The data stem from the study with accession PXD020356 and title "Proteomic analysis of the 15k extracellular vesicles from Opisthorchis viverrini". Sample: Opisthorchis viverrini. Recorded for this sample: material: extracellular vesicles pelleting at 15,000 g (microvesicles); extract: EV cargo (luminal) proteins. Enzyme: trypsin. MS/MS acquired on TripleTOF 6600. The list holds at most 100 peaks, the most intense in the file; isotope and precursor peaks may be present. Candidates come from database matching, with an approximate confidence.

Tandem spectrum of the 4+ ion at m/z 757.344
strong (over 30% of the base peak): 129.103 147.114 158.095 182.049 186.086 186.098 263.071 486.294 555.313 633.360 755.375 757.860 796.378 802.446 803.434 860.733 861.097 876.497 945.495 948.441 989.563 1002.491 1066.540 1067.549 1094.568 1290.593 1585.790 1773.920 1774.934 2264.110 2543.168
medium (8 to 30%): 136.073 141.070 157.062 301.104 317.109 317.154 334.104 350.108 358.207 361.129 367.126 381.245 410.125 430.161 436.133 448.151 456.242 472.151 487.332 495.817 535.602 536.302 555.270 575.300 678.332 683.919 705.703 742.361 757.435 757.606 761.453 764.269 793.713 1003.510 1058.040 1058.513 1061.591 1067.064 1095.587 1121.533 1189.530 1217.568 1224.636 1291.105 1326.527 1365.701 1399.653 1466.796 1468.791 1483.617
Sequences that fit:
1. NADM[Oxidation]SNDMQDDAVHTAAYALDKFPLEK: 0.65
2. NADMSNDM[Oxidation]QDDAVHTAAYALDKFPLEK: 0.25
From protein: Dynein light chain type 1 (X801_00839, A0A1S8X928)
Protein's organism: Opisthorchis viverrini
Measured neutral mass: 3025.347 Da
Marked peaks, taking the likeliest candidate: y1 147.114, y4 486.294, y5 633.360, y6 761.453, y7 876.497, y8 989.563, y13 1466.796, y16 1773.920, y18^2 1002.491, y19^2 1066.540, b2 186.086, b4 448.151, y1-18 129.103, y19-17^2 1058.040, a2 158.095, int(SND) 317.109, int(ADM[Oxidation]) 334.104, int(QDDA) 430.161, immonium Y 136.073, y16 13C 1774.934